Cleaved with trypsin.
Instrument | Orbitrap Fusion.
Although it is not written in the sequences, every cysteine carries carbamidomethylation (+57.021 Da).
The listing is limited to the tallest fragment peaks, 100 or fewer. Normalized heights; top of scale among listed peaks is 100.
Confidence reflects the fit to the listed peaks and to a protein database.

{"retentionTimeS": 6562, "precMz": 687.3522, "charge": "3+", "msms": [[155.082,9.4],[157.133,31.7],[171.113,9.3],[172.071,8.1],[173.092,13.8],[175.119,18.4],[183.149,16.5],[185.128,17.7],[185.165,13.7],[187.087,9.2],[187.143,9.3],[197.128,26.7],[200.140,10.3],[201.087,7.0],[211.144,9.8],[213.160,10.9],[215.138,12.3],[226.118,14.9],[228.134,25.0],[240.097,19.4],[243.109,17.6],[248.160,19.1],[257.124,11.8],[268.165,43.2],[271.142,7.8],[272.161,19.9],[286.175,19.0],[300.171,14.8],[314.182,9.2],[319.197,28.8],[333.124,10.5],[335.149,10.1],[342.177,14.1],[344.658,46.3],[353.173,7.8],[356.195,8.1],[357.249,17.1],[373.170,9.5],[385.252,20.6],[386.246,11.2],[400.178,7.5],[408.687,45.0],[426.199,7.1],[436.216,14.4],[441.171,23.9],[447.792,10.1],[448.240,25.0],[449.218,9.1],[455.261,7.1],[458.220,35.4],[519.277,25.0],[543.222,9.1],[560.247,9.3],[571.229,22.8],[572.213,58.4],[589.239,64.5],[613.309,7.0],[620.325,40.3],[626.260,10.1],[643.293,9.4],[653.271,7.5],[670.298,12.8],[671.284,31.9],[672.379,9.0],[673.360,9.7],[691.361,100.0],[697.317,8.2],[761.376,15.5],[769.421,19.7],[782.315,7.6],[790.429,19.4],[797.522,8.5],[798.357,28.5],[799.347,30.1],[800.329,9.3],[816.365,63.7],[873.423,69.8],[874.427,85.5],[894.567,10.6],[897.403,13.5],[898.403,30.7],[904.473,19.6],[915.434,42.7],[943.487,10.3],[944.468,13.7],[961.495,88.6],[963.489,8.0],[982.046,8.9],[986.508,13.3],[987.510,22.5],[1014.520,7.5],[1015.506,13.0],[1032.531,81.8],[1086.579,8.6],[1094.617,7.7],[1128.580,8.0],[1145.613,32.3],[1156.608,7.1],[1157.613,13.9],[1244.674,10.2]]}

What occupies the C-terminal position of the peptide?
K = lysine.

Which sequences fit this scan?
QQSNMVQVIAGNVATAEATK - very high, 99%

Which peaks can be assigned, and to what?
155.082 [int. AT-H2O]; 157.133 [int. IA-CO]; 171.113 [int. VA]; 172.071 [int. GN]; 173.092 [int. AT]; 185.128 [int. IA]; 185.165 [int. VI-CO]; 200.140 [int. VQ-CO]; 201.087 [int. AE]; 213.160 [int. VI]; 228.134 [int. VQ]; 240.097 [b2-NH3]; 243.109 [int. AGN]; 248.160 [y2]; 257.124 [b2]; 271.142 [int. GNV]; 272.161 [int. VAT]; 319.197 [y3]; 333.124 [int. SNM]; 342.177 [int. AGNV]; 356.195 [int. IAGN]; 373.170 [int. ATAE]; 441.171 [b4-NH3]; 448.240 [y4]; 519.277 [y5]; 571.229 [b5-H2O]; 572.213 [b5-NH3]; 589.239 [b5]; 620.325 [y6]; 670.298 [b6-H2O]; 671.284 [b6-NH3]; 691.361 [y7]; 790.429 [y8]; 798.357 [b7-H2O]; 799.347 [b7-NH3]; 816.365 [b7]; 898.403 [b8-NH3]; 904.473 [y9]; 915.434 [b8]; 943.487 [y10-H2O]; 944.468 [y10-NH3]; 961.495 [y10]; 1014.520 [y11-H2O]; 1015.506 [y11-NH3]; 1032.531 [y11]; 1128.580 [y12-NH3]; 1145.613 [y12]; 1244.674 [y13]
Further peaks fit a co-eluting peptide: ITAVIPYFGYAR/2 at m/z 685.88, with 175.119 [y1]; 215.138 [b2]; 286.175 [b3]; 613.309 [y5]; 873.423 [y7]; 986.508 [y8]; 1156.608 [y10]